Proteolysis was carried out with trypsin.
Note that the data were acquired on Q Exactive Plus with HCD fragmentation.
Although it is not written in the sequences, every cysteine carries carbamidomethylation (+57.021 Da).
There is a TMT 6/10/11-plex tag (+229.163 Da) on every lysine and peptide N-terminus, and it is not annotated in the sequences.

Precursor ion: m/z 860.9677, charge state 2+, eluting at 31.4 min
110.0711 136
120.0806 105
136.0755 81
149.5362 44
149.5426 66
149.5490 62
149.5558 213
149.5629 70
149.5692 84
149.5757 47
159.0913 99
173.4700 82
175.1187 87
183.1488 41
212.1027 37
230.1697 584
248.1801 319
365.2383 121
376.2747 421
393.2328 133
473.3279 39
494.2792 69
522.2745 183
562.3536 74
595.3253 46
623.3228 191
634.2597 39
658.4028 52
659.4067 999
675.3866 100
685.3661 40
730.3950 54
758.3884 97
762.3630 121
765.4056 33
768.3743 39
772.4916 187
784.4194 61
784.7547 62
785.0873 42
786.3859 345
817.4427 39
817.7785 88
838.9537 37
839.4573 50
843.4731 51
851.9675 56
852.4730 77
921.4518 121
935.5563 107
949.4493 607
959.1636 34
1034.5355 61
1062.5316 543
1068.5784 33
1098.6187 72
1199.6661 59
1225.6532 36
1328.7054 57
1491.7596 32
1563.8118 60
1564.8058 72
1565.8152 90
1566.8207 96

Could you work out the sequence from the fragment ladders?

Charge 2+ and m/z 860.9677 put the neutral mass of the precursor at 1719.921 Da.

The y series goes from the C-terminus, and its starting value is water plus a proton (19.018):
y1 376.2747: +357.2569 = K(+229.16)
y2 562.3536: +186.0789 = W
y3 659.4067: +97.0531 = P
y4 772.4916: +113.0849 = L/I
y5 935.5563: +163.0647 = Y
y6 1098.6187: +163.0624 = Y
y7 1199.6661: +101.0474 = T
y8 1328.7054: +129.0393 = E
Step from the final y ion to the whole peptide (MH+): 392.22 = Y with the terminal +229.16

The b series goes from the N-terminus, and its starting value is a proton (1.007):
b1 393.2328: +392.2255 = Y with the terminal +229.16
b2 522.2745: +129.0417 = E
b3 623.3228: +101.0483 = T
b4 786.3859: +163.0631 = Y
b5 949.4493: +163.0634 = Y
b6 1062.5316: +113.0823 = L/I
How far from the last b ion to MH+ minus water? 640.39 = a stretch that the mass alone does not identify

Match: YETYYLPWK, calculated mass 1719.928 Da. The masses do not tell L from I, so that choice is not read from the ladders.

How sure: almost certain, 99%
Fragment annotation: 376.2747 y(1); 562.3536 y(2); 659.4067 y(3); 772.4916 y(4); 935.5563 y(5); 1098.6187 y(6); 1199.6661 y(7); 1328.7054 y(8); 393.2328 b(1); 522.2745 b(2); 623.3228 b(3); 786.3859 b(4); 949.4493 b(5); 1062.5316 b(6); 768.3743 b(4)-18; 365.2383 a(1); 494.2792 a(2); 595.3253 a(3); 758.3884 a(4); 921.4518 a(5); 1034.5355 a(6); 851.9675 precursor-18(2+); 136.0755 imm Y; 159.0913 imm W; 230.1697 cleaved tag; 852.4730 precursor-18(2+) isotope